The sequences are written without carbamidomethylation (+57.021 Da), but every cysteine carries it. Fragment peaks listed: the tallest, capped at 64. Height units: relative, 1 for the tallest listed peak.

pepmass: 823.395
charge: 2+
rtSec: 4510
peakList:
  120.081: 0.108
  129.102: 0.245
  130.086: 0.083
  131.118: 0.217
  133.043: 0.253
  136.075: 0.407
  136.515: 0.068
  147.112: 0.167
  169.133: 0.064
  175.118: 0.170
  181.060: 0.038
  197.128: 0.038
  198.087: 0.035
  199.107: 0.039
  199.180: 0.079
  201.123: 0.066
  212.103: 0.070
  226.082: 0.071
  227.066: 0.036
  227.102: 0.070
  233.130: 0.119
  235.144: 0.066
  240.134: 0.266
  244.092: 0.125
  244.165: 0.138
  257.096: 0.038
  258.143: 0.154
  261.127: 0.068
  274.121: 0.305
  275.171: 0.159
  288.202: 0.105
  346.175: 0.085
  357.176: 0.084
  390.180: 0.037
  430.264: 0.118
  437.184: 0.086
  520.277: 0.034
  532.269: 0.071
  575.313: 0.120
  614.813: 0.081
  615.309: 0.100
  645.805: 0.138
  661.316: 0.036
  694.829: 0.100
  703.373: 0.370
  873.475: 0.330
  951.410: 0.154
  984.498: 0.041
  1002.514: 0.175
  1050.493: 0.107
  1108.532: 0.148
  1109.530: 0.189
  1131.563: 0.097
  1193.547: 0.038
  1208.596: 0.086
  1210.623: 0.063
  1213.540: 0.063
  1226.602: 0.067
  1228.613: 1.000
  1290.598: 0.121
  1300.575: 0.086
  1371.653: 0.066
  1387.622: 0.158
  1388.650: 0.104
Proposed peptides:
1. GSICPEEGIGAGTELR (99%)
Mods: only the fixed ones
Elemental formula: C67H112N20O26S
Calculated monoisotopic mass: 1644.7777 Da
Intensity explained: 42%
Organism: Mus musculus
Precursor neutral mass: 1644.775 Da
Matched peaks:
- y12, 1228.61
- y7, 703.37
- y9, 873.48
- b3-H2O, 240.13
- immonium C(cam), 133.04
- y10, 1002.51
- y1, 175.12
- b3, 258.14
- y5, 575.31
- y2, 288.20
- y13, 1388.65
- y13++, 694.83
- y12++ 13C, 615.31
- y11, 1131.56
- internal EGIG, 357.18
- y12++, 614.81
- y10-H2O, 984.50

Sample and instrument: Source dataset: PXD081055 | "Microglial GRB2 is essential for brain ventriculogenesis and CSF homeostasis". Taxon: Mus musculus. Recorded for this sample: material: whole brain; genotype: wild type (Grb2 fl/fl control). The digestion used trypsin. For these measurements the instrument was Q Exactive Plus and fragmentation was done by HCD.